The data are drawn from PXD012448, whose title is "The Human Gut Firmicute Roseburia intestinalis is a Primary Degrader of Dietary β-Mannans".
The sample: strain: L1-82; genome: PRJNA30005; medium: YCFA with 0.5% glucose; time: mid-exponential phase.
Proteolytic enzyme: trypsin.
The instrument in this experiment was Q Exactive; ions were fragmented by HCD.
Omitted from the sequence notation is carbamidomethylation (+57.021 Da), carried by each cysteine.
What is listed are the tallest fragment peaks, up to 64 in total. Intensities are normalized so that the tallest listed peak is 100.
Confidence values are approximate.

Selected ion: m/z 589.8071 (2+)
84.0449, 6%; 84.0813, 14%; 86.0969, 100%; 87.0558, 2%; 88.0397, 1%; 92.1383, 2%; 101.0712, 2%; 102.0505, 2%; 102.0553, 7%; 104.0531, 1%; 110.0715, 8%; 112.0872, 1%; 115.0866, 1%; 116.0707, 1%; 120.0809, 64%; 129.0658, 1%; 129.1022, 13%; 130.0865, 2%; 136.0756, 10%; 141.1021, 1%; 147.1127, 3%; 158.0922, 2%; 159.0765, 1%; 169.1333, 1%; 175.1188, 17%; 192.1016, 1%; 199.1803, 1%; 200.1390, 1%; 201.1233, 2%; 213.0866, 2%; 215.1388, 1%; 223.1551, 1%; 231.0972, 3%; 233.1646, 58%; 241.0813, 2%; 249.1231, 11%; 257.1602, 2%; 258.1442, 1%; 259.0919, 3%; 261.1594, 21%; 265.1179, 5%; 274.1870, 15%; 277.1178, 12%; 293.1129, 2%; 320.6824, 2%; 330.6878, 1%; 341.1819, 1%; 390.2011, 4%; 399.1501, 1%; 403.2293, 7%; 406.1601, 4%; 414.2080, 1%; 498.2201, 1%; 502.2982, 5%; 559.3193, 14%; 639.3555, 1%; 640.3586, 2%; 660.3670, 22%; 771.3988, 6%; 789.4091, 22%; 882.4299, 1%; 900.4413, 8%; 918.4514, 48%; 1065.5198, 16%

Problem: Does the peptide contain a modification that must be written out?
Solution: No reportable modification.

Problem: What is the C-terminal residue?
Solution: Arginine, R.

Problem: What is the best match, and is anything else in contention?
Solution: IFEETGVEVR
Match probability: 99%
Runners-up: none

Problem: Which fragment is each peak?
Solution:
Imm-L/I: 86.0969
Imm-F: 120.0809
a2: 233.1646
y8: 918.4514
y6: 660.3670
y7: 789.4091
b2: 261.1594
y1: 175.1188
y9: 1065.5198
y2: 274.1870
y5: 559.3193
internal FE: 277.1178
internal FE-CO: 249.1231
y8-H2O: 900.4413
y3: 403.2293
Imm-E: 102.0553
y7-H2O: 771.3988
Imm-E-H2O: 84.0449
y4: 502.2982
internal FEE: 406.1601
b3: 390.2011
internal EE: 259.0919
internal ET: 231.0972
internal EE-H2O: 241.0813
y1-NH3: 158.0922
internal ET-H2O: 213.0866
y2-NH3: 257.1602
internal TGV: 258.1442
internal TG: 159.0765
y6^2+: 330.6878
Imm-R-NH3: 112.0872

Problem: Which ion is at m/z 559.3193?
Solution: You are looking at y5 at m/z 559.3193, which corresponds to the last 5 residues (GVEVR), charge 1+.

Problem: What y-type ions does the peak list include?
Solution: y1, y2, y3, y4, y5, y6, y7, y8 and y9.

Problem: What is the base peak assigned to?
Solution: For m/z 86.0969, the assignment is Imm-L/I: the immonium ion of leucine or isoleucine.

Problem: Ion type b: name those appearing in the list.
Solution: b2 and b3.